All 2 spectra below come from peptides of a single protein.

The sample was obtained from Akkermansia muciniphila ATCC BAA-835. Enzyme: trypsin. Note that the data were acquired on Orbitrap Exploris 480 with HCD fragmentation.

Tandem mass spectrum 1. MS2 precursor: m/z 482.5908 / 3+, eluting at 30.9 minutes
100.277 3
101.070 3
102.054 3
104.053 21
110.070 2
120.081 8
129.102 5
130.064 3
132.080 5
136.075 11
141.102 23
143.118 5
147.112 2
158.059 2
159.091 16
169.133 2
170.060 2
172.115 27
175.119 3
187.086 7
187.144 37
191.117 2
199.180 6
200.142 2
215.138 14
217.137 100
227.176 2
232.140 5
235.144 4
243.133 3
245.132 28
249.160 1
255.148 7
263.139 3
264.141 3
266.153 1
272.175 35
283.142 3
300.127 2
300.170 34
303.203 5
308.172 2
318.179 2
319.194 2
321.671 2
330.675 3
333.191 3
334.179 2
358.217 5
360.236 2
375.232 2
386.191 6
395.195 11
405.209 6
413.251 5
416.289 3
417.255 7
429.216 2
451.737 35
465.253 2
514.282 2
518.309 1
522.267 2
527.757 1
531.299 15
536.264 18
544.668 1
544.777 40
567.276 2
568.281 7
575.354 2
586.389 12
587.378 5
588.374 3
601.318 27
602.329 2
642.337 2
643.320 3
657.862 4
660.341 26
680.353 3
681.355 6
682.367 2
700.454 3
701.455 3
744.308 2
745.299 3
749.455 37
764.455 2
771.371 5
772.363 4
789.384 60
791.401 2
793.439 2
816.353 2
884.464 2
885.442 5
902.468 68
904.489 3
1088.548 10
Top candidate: MILWLEENGKGR [99%]
Interpreted peaks: 102.054: E immonium; 104.053: M immonium; 159.091: W immonium; 175.119: y1; 199.180: int. IL-CO; 217.137: a2; 227.176: int. IL; 232.140: y2; 243.133: int. LE; 245.132: b2; 266.153: y5++; 272.175: int. LW-CO; 300.170: int. LW; 321.671: y6-H2O++; 330.675: y6++; 358.217: b3; 360.236: y3; 386.191: y7-H2O++; 395.195: y7++; 413.251: int. ILW; 417.255: y4; 429.216: int. WLE; 451.737: y8++; 531.299: y5; 536.264: y9-NH3++; 544.777: y9++; 601.318: y10++; 642.337: y6-H2O; 643.320: y6-NH3; 657.862: y11++; 660.341: y6; 771.371: y7-H2O; 772.363: y7-NH3; 789.384: y7; 884.464: y8-H2O; 885.442: y8-NH3; 902.468: y8; 1088.548: y9
Probably co-isolated: TLYGIIGVK, charge 2, m/z 482.30; its peaks: 147.112: y1; 215.138: b2; 303.203: y3; 416.289: y4; 586.389: y6; 749.455: y7

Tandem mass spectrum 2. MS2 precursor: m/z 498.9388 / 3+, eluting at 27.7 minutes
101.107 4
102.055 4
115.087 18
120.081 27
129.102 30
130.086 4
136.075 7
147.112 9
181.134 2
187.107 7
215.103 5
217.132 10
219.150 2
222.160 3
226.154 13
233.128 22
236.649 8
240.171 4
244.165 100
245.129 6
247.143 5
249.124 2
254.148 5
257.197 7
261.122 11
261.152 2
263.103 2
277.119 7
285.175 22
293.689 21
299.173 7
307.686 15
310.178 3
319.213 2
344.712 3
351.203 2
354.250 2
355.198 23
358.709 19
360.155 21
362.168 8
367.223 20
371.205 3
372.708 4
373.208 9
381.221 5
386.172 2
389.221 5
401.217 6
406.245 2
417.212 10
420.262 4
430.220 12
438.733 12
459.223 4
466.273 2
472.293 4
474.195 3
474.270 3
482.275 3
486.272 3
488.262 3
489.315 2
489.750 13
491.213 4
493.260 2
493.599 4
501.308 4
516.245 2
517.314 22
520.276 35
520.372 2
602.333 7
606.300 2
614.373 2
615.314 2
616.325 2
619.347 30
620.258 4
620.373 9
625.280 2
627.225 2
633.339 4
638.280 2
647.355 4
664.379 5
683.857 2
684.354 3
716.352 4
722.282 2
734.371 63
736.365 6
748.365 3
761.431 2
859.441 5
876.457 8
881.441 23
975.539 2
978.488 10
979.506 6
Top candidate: KKPYPFDVFEPK [99%]
Interpreted peaks: 101.107: a1; 102.055: E immonium; 120.081: F immonium; 129.102: b2++; 130.086: y1-NH3; 136.075: Y immonium; 147.112: y1; 187.107: y3++; 215.103: int. DV; 217.132: int. PF-CO; 219.150: int. VF-CO; 226.154: y2-H2O; 233.128: int. PY-CO; 240.171: b2-NH3; 244.165: y2; 245.129: int. PF; 247.143: int. VF; 249.124: int. FE-CO; 257.197: b2; 261.122: int. PY; 263.103: int. FD; 277.119: int. FE; 299.173: b5-NH3++; 307.686: b5++; 310.178: y5++; 354.250: b3; 355.198: y3-H2O; 360.155: int. PFD; 362.168: int. FDV; 372.708: b6-NH3++; 373.208: y3; 381.221: b6++; 389.221: int. KPY; 430.220: b7-NH3++; 438.733: b7++; 459.223: int. PFDV; 486.272: int. KPYP; 488.262: b8++; 489.315: a4; 489.750: y8++; 491.213: int. DVFE; 493.260: precursor-NH3+++; 517.314: b4; 520.276: y4; 614.373: b5; 619.347: y5; 683.857: y11++; 684.354: y11++ isotope; 716.352: y6-H2O; 734.371: y6; 761.431: b6; 859.441: b7-NH3; 876.457: b7; 881.441: y7; 975.539: b8; 978.488: y8

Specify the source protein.
Leucine--tRNA ligase (leuS, B2UM29).

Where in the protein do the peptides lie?
KKPYPFDVFEPK (5-16), MILWLEENGKGR (432-443).

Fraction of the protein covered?
3% (24 of 857 residues).